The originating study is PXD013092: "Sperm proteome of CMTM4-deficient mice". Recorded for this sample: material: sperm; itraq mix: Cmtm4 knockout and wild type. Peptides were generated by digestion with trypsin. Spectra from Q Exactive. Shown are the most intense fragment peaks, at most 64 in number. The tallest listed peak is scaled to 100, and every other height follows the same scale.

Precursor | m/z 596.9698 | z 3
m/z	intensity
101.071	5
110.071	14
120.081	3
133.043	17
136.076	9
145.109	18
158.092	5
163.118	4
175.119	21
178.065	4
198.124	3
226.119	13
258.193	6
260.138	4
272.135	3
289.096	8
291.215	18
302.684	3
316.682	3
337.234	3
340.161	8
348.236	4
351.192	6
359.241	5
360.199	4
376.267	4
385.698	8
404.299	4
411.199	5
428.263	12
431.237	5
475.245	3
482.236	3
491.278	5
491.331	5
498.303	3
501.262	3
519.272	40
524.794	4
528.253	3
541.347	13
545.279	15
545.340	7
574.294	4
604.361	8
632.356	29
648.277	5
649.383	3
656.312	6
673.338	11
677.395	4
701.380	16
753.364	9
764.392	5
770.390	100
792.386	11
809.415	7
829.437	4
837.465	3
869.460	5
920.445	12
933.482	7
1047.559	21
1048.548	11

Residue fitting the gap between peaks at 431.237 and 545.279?
The observed gap, 114.042, agrees with the residue mass of asparagine (N), 114.043.

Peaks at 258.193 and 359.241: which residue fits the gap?
The peaks are 101.048 apart, matching threonine (T) with residue mass 101.048.

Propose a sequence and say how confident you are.
[iTRAQ4plex]-ITC[Carbamidomethyl]LC[Carbamidomethyl]QVPQNAANR, probability 0.99

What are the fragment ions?
m/z 101.071: imm. Q
m/z 133.043: imm. C(cam)
m/z 145.109: whole tag
m/z 158.092: y1-17
m/z 175.119: y1
m/z 198.124: internal-PQ-28
m/z 226.119: internal-PQ
m/z 258.193: b1
m/z 272.135: y2-17
m/z 289.096: internal-C[Carbamidomethyl]Q
m/z 340.161: internal-PQN
m/z 359.241: b2
m/z 360.199: y3
m/z 385.698: y7^2
m/z 411.199: internal-PQNA
m/z 431.237: y4
m/z 482.236: internal-PQNAA
m/z 491.278: a3
m/z 501.262: b3-18
m/z 519.272: b3
m/z 528.253: y5-17
m/z 545.279: y5
m/z 604.361: a4
m/z 632.356: b4
m/z 656.312: y6-17
m/z 673.338: y6
m/z 753.364: y7-17
m/z 764.392: a5
m/z 770.390: y7
m/z 792.386: b5
m/z 869.460: y8
m/z 920.445: b6

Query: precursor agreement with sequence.
The deviation from the calculated m/z of 596.9704 is -0.9 ppm.

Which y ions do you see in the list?
y1, y3, y4, y5, y6, y7 and y8.